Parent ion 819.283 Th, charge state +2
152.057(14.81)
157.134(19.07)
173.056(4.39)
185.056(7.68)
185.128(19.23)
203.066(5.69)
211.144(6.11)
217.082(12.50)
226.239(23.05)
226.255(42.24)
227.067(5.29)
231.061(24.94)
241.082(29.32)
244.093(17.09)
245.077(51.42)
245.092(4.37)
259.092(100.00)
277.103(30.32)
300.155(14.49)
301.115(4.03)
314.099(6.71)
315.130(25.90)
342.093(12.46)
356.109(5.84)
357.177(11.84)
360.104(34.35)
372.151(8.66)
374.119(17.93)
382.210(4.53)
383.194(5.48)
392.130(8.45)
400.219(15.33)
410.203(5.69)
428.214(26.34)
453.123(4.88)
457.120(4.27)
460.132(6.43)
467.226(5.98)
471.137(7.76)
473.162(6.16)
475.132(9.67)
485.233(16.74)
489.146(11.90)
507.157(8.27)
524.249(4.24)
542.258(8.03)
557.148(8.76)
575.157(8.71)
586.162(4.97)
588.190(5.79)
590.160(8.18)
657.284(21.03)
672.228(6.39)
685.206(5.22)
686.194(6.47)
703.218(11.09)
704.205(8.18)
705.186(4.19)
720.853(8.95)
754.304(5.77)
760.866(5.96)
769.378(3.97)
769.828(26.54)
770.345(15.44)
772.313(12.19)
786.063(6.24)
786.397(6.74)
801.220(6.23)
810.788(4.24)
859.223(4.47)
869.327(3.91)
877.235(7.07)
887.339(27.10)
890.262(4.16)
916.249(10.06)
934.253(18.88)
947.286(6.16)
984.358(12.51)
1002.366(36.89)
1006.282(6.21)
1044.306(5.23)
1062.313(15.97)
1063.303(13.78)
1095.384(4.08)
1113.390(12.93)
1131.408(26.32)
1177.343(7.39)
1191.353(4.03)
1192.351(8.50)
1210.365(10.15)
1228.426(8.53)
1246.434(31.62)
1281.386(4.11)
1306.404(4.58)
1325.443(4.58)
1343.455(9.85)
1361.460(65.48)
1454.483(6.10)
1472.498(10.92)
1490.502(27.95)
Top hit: ALN[+0.9840]GAGGDDDDEDDEE (98%)
Mods: deamidation on N3; Molecular formula: C61H88N16O37; Theoretical neutral mass: 1636.5496 Da; Matched intensity: 61%; Bond coverage: 14 of 15; Order taken from the database: A1-L2
Peaks accounted for:
259.092: y2-H2O
1361.460: b14
245.077: internal DE
1002.366: b11
360.104: internal DDE
1246.434: b13
277.103: y2
1490.502: b15
887.339: b10
428.214: b5
1131.408: b12
231.061: internal DD
657.284: b8
185.128: b2
157.134: a2
374.119: y3-H2O
244.093: internal N[+0.9840]GA
485.233: b6
400.219: a5
300.155: b3
1113.390: b12-H2O
984.358: b11-H2O
217.082: internal DE-CO
342.093: internal DDE-H2O
772.313: b9
489.146: y4-H2O
357.177: b4
1472.498: b15-H2O
1343.455: b14-H2O
475.132: internal DDDE
1228.426: b13-H2O
392.130: y3
507.157: y4
542.258: b7
467.226: b6-H2O
754.304: b9-H2O
410.203: b5-H2O
203.066: internal DD-CO
227.067: internal DE-H2O
173.056: internal N[+0.9840]G
524.249: b7-H2O
1281.386: y12
301.115: internal N[+0.9840]GAG
869.327: b10-H2O

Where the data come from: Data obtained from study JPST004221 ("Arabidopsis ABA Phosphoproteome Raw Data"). Sample species: Arabidopsis thaliana. Experimental condition: strain: Col-0; genotype: wild type; material: root; treatment: abscisic acid (ABA); dose: 50 µM; time: 0 min; extract: phosphopeptide enrichment (HAMMOC). The protease used was trypsin. Peptides were fragmented with HCD and the spectra were recorded on Q Exactive.